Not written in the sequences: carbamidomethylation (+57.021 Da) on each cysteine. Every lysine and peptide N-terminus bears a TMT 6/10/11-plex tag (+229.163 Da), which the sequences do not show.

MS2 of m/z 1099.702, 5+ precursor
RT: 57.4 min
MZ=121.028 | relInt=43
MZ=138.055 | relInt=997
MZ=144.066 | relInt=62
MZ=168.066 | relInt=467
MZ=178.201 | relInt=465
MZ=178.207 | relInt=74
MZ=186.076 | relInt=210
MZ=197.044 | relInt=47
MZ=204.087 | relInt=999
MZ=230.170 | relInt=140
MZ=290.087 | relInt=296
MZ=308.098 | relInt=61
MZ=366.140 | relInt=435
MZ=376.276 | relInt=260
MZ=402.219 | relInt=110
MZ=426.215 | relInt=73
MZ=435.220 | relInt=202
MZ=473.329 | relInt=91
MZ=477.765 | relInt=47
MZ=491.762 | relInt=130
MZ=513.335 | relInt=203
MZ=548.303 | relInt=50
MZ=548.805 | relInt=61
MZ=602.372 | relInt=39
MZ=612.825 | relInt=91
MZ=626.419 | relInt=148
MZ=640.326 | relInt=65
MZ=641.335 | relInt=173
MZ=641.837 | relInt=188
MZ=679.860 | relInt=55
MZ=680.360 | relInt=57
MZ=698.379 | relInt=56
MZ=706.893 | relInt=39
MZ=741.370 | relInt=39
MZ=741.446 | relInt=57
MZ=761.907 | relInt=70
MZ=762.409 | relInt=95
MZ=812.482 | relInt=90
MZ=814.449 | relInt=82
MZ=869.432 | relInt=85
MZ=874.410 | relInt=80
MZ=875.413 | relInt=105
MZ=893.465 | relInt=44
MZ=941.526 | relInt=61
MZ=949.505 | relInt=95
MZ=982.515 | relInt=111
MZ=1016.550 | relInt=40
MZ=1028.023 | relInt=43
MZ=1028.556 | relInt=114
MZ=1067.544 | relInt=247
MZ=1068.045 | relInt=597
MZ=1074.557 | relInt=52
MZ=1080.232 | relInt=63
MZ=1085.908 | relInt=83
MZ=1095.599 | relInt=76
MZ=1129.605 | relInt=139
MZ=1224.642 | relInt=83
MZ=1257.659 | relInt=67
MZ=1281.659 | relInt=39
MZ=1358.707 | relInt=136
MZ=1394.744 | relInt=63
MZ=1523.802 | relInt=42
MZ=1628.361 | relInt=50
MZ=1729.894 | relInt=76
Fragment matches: nothing assigned
Call: none found

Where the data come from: Material from Mus musculus was analysed. The sample: run type: fraction series; material: liver; genotype: Hlcs floxed; time: 24 h fasted; tmt mix: eGFP-injected control and iCre-injected Hlcs liver knockout; fraction: 1. The proteins underwent trypsin digestion. Acquired on Orbitrap Fusion Lumos with HCD.